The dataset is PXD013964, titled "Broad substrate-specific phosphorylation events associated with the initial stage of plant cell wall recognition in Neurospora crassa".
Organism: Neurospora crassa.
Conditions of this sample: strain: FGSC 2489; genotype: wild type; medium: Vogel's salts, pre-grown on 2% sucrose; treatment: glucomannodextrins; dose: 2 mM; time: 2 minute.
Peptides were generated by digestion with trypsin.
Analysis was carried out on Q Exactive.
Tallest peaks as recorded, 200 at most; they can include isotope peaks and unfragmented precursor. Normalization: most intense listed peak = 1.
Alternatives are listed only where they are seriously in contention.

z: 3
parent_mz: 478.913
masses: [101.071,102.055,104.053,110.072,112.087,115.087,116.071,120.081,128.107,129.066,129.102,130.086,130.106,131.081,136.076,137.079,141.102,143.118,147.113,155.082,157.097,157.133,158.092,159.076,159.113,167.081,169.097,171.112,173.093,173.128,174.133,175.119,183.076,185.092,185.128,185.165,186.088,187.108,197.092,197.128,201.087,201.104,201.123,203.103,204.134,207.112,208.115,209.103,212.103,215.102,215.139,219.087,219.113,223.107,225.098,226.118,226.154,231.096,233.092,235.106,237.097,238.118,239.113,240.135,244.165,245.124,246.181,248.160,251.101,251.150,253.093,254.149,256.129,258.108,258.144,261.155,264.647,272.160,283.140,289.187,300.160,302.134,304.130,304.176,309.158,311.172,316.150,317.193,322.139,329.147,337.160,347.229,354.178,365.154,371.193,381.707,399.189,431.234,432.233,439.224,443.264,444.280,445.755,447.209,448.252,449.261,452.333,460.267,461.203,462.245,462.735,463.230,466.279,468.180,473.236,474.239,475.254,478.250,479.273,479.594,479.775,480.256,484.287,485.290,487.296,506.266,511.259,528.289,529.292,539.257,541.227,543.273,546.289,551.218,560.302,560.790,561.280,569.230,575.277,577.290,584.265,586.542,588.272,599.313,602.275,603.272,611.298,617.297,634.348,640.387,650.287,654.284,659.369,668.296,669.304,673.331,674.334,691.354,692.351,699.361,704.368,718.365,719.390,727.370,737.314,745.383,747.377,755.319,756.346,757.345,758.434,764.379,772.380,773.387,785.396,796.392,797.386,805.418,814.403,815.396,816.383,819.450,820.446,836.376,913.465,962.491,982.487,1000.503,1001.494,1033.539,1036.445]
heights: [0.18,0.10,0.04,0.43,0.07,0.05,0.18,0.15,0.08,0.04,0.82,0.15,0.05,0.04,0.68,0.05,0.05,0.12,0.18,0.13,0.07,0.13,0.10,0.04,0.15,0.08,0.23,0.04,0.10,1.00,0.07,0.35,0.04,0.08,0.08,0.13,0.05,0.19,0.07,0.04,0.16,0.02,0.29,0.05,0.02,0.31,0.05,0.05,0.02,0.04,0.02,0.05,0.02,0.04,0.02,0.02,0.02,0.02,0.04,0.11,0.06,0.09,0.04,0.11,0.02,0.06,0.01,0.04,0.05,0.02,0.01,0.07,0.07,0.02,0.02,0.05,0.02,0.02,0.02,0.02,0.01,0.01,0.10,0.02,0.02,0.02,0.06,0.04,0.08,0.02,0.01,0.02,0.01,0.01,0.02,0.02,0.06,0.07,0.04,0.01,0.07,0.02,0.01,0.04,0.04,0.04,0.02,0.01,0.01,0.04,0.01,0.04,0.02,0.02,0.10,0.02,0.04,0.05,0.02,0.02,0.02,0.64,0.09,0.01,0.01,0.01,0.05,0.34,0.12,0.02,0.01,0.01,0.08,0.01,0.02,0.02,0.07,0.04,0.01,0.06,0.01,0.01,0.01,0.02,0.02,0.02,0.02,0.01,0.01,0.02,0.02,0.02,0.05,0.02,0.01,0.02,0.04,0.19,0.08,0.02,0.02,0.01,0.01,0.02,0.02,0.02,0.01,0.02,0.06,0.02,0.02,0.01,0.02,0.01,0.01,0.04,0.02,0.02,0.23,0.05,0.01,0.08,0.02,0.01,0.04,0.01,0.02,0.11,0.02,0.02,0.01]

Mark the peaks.
| m/z | ion |
|---|---|
| 147.113 | y1 |
| 246.181 | y2 |
| 347.229 | y3 |
| 484.287 | y4 |
| 599.313 | y5 |
| 300.160 | y5++ |
| 727.370 | y6 |
| 814.403 | y7 |
| 913.465 | y8 |
| 1000.503 | y9 |
| 201.123 | b2 |
| 272.160 | b3 |
| 129.102 | y1-H2O |
| 130.086 | y1-NH3 |
| 466.279 | y4-H2O |
| 796.392 | y7-H2O |
| 399.189 | y7-NH3++ |
| 982.487 | y9-H2O |
| 254.149 | b3-H2O |
| 173.128 | a2 |
| 244.165 | a3 |
| 473.236 | prec-NH3+++ |
| 304.130 | int. AYS-H2O |
| 322.139 | int. AYS |
| 468.180 | int. SQDH |
| 101.071 | imm. Q |
| 110.072 | imm. H |
| 136.076 | imm. Y |
| 130.106 | y1-H2O isotope |
| 137.079 | imm. Y isotope |
| 174.133 | a2 isotope |
| 485.290 | y4 isotope |

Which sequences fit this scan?
TVAYSVSQDHTVK - 0.99